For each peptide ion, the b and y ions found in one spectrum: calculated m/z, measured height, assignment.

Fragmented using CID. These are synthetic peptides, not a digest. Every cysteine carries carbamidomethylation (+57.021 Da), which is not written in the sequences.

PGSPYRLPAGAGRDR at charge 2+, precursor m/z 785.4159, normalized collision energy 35
290.146 | 1 = y2 / 339.166 | 1 = b4 / 386.211 | 1 = b7^2 / 400.212 | 1 = y8^2 / 446.247 | 1 = y3 / 470.256 | 1 = b9^2 / 562.796 | 1 = b12^2 / 574.306 | 1 = y5 /
616.336 | 1 = y11^2 / 631.327 | 1 = y6 / 640.847 | 2 = b13^2 / 658.331 | 2 = b6 / 664.863 | 1 = y12^2 / 698.360 | 100 = b14^2 / 702.364 | 1 = y7 / 708.379 | 1 = y13^2 /
771.415 | 1 = b7 / 799.417 | 1 = y8 / 868.468 | 1 = b8 / 912.501 | 1 = y9 / 939.505 | 1 = b9 / 996.526 | 1 = b10 / 1067.563 | 1 = b11 / 1068.602 | 1 = y10 /
1124.585 | 1 = b12 / 1280.686 | 3 = b13 / 1328.718 | 1 = y12 / 1395.713 | 40 = b14

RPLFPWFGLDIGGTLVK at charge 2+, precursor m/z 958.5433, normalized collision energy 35
359.265 | 4 = y3 / 367.245 | 3 = b3 / 458.279 | 1 = y9^2 / 460.313 | 3 = y4 / 501.271 | 2 = b8^2 / 514.314 | 19 = b4 / 517.334 | 4 = y5 / 557.813 | 4 = b9^2 /
560.324 | 2 = y11^2 / 574.356 | 11 = y6 / 611.366 | 2 = b5 / 615.327 | 13 = b10^2 / 653.364 | 2 = y12^2 / 671.869 | 7 = b11^2 / 687.440 | 73 = y7 / 700.380 | 9 = b12^2 /
701.890 | 3 = y13^2 / 728.890 | 4 = b13^2 / 775.424 | 1 = y14^2 / 779.414 | 27 = b14^2 / 797.446 | 13 = b6 / 802.467 | 10 = y8 / 835.956 | 16 = b15^2 / 880.493 | 1 = y16^2 /
885.490 | 13 = b16^2 / 915.551 | 6 = y9 / 944.514 | 14 = b7 / 972.572 | 6 = y10 / 1001.536 | 4 = b8 / 1114.620 | 14 = b9 / 1119.641 | 5 = y11 / 1229.647 | 100 = b10 /
1305.720 | 1 = y12 / 1342.731 | 16 = b11 / 1399.752 | 9 = b12 / 1402.773 | 11 = y13 / 1456.774 | 4 = b13 / 1549.841 | 3 = y14 / 1557.821 | 7 = b14 / 1662.925 | 3 = y15 /
1670.905 | 13 = b15 / 1759.978 | 5 = y16 / 1769.974 | 8 = b16

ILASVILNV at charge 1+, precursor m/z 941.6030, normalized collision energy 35
298.213 | 2 = b3 / 345.213 | 1 = y3 / 385.245 | 2 = b4 / 458.297 | 14 = y4 / 484.313 | 39 = b5 / 557.366 | 3 = y5 / 597.397 | 100 = b6 / 644.398 | 11 = y6 /
710.481 | 76 = b7 / 715.435 | 12 = y7 / 824.524 | 81 = b8 / 828.519 | 2 = y8

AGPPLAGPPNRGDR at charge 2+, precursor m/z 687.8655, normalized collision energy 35
226.119 | 3 = b3 / 290.146 | 1 = y2 / 323.171 | 3 = b4 / 347.167 | 8 = y3 / 406.212 | 4 = y7^2 / 434.723 | 11 = y8^2 / 436.255 | 12 = b5 / 470.241 | 11 = y9^2 /
503.268 | 1 = y4 / 507.293 | 15 = b6 / 526.783 | 3 = y10^2 / 543.296 | 1 = b12^2 / 564.314 | 10 = b7 / 575.310 | 6 = y11^2 / 600.810 | 3 = b13^2 / 617.311 | 2 = y5 /
623.836 | 40 = y12^2 / 652.347 | 17 = y13^2 / 661.367 | 4 = b8 / 714.364 | 1 = y6 / 758.420 | 1 = b9 / 811.417 | 4 = y7 / 868.438 | 6 = y8 / 872.462 | 3 = b10 /
939.476 | 2 = y9 / 1028.564 | 12 = b11 / 1052.560 | 1 = y10 / 1085.585 | 3 = b12 / 1149.612 | 2 = y11 / 1200.612 | 100 = b13 / 1246.665 | 1 = y12 / 1303.687 | 1 = y13

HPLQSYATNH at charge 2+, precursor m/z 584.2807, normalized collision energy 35
235.119 | 70 = b2 / 270.120 | 5 = y2 / 303.138 | 1 = y5^2 / 348.203 | 2 = b3 / 371.167 | 5 = y3 / 399.201 | 1 = b7^2 / 410.683 | 1 = y7^2 / 442.204 | 6 = y4 /
449.725 | 1 = b8^2 / 467.225 | 1 = y8^2 / 476.262 | 4 = b4 / 506.746 | 13 = b9^2 / 515.751 | 100 = y9^2 / 563.294 | 2 = b5 / 605.268 | 3 = y5 / 692.300 | 11 = y6 /
726.357 | 3 = b6 / 797.394 | 6 = b7 / 820.358 | 13 = y7 / 898.442 | 7 = b8 / 933.442 | 77 = y8 / 1012.485 | 19 = b9 / 1030.495 | 18 = y9

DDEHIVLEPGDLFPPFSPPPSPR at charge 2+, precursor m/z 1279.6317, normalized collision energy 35
359.204 | 1 = y3 / 360.104 | 1 = b3 / 456.257 | 1 = y4 / 497.163 | 16 = b4 / 553.309 | 4 = y5 / 610.247 | 28 = b5 / 613.322 | 1 = y11^2 / 650.362 | 34 = y6 /
667.317 | 1 = b12^2 / 669.864 | 1 = y12^2 / 709.315 | 35 = b6 / 737.394 | 12 = y7 / 789.378 | 1 = b14^2 / 804.414 | 4 = y15^2 / 822.399 | 33 = b7 / 868.936 | 1 = y16^2 /
884.462 | 1 = y8 / 925.478 | 1 = y17^2 / 951.442 | 89 = b8 / 975.012 | 1 = y18^2 / 981.515 | 5 = y9 / 1048.495 | 1 = b9 / 1078.568 | 77 = y10 / 1100.533 | 6 = b20^2 /
1105.516 | 1 = b10 / 1144.050 | 1 = b21^2 / 1220.543 | 10 = b11 / 1225.636 | 12 = y11 / 1333.627 | 8 = b12 / 1338.720 | 17 = y12 / 1453.747 | 4 = y13 / 1480.695 | 34 = b13 /
1510.769 | 2 = y14 / 1577.748 | 1 = b14 / 1607.822 | 100 = y15 / 1674.801 | 1 = b15 / 1736.864 | 19 = y16 / 1821.869 | 4 = b16 / 1849.948 | 12 = y17 / 1908.901 | 9 = b17 /
1949.017 | 10 = y18

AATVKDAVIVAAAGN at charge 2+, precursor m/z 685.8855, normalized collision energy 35
244.129 | 1 = b3 / 261.119 | 10 = y3 / 329.182 | 1 = b7^2 / 332.156 | 12 = y4 / 343.198 | 4 = b4 / 403.194 | 45 = y5 / 435.258 | 1 = b9^2 / 471.293 | 3 = b5 /
484.792 | 20 = b10^2 / 502.262 | 36 = y6 / 520.311 | 53 = b11^2 / 555.830 | 100 = b12^2 / 564.325 | 4 = y12^2 / 586.320 | 1 = b6 / 591.348 | 82 = b13^2 / 614.848 | 3 = y13^2 /
615.346 | 30 = y7 / 619.859 | 35 = b14^2 / 650.367 | 3 = y14^2 / 657.357 | 8 = b7 / 714.414 | 5 = y8 / 756.425 | 34 = b8 / 785.452 | 1 = y9 / 869.509 | 53 = b9 /
900.479 | 2 = y10 / 968.578 | 90 = b10 / 1028.573 | 2 = y11 / 1039.615 | 30 = b11 / 1110.652 | 25 = b12 / 1127.642 | 1 = y12 / 1181.689 | 5 = b13 / 1228.690 | 1 = y13 /
1238.710 | 2 = b14

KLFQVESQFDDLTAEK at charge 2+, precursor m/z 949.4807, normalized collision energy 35
276.155 | 4 = y2 / 347.193 | 8 = y3 / 389.255 | 8 = b3 / 448.240 | 16 = y4 / 517.313 | 4 = b4 / 533.756 | 1 = y9^2 / 554.295 | 2 = b9^2 / 561.324 | 31 = y5 /
577.272 | 1 = y10^2 / 611.809 | 1 = b10^2 / 616.382 | 18 = b5 / 641.794 | 1 = y11^2 / 669.322 | 4 = b11^2 / 676.351 | 38 = y6 / 691.328 | 1 = y12^2 / 725.864 | 2 = b12^2 /
745.424 | 23 = b6 / 755.357 | 2 = y13^2 / 776.388 | 5 = b13^2 / 791.378 | 20 = y7 / 811.907 | 4 = b14^2 / 828.891 | 5 = y14^2 / 832.456 | 12 = b7 / 876.428 | 6 = b15^2 /
885.433 | 11 = y15^2 / 938.447 | 30 = y8 / 960.515 | 11 = b8 / 1066.505 | 16 = y9 / 1107.583 | 13 = b9 / 1153.537 | 91 = y10 / 1222.610 | 43 = b10 / 1282.580 | 100 = y11 /
1337.637 | 46 = b11 / 1381.648 | 65 = y12 / 1450.721 | 21 = b12 / 1509.707 | 17 = y13 / 1551.769 | 18 = b13 / 1622.806 | 17 = b14 / 1656.775 | 31 = y14 / 1751.849 | 17 = b15 /
1769.859 | 15 = y15

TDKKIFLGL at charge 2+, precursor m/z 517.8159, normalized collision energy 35
189.123 | 12 = y2 / 217.082 | 8 = b2 / 293.682 | 1 = b5^2 / 302.207 | 7 = y3 / 345.177 | 2 = b3 / 345.731 | 1 = y6^2 / 367.216 | 1 = b6^2 / 409.779 | 100 = y7^2 /
423.758 | 17 = b7^2 / 449.276 | 8 = y4 / 452.269 | 11 = b8^2 / 467.292 | 14 = y8^2 / 473.272 | 6 = b4 / 562.360 | 2 = y5 / 586.356 | 15 = b5 / 690.455 | 19 = y6 /
733.424 | 13 = b6 / 818.550 | 19 = y7 / 846.508 | 15 = b7 / 903.530 | 3 = b8 / 933.577 | 1 = y8